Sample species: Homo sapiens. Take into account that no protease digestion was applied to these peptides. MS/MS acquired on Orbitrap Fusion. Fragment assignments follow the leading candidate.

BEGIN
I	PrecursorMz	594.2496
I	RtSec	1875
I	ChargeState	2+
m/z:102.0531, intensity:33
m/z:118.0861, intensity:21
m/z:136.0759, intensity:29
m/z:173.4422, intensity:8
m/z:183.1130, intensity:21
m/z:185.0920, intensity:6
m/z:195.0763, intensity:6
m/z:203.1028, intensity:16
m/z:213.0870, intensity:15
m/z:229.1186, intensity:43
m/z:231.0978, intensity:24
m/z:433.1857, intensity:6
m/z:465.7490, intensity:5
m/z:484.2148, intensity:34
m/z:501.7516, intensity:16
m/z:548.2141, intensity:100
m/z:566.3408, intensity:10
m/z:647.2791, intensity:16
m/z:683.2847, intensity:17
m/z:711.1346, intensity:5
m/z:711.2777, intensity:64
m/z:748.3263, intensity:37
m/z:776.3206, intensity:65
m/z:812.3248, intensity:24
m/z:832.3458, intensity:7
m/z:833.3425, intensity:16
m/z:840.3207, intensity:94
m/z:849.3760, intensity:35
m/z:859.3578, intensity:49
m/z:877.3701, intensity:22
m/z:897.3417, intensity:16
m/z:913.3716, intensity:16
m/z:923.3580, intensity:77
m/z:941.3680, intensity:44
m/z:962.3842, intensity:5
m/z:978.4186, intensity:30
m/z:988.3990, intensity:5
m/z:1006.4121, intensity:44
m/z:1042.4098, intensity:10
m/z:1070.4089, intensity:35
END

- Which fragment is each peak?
  118.0861 y1 +V; 433.1857 b3 +REM(ox); 548.2141 b4 +D; 711.2777 b5 +Y; 840.3207 b6 +E; 941.3680 b7 +T; 1070.4089 b8 +E; 229.1186 y2-H2O; 484.2148 b4-CH4SO; 647.2791 b5-CH4SO; 776.3206 b6-CH4SO; 877.3701 b7-CH4SO; 923.3580 b7-H2O; 1006.4121 b8-CH4SO; 683.2847 a5; 812.3248 a6; 913.3716 a7; 1042.4098 a8; 203.1028 int(ET-CO); 213.0870 int(ET-H2O); 231.0978 int(ET); 136.0759 imm(Y)

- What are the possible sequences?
  REM(ox)DYETEV (confident, 99%)

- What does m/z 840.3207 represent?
  That's b6 at m/z 840.3207, in other words the first 6 residues (REMDYE), charge 1+.

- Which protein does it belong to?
  Nuclear pore complex protein Nup160 (NUP160, Q12769), residues 677 to 685.

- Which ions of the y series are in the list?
  y1.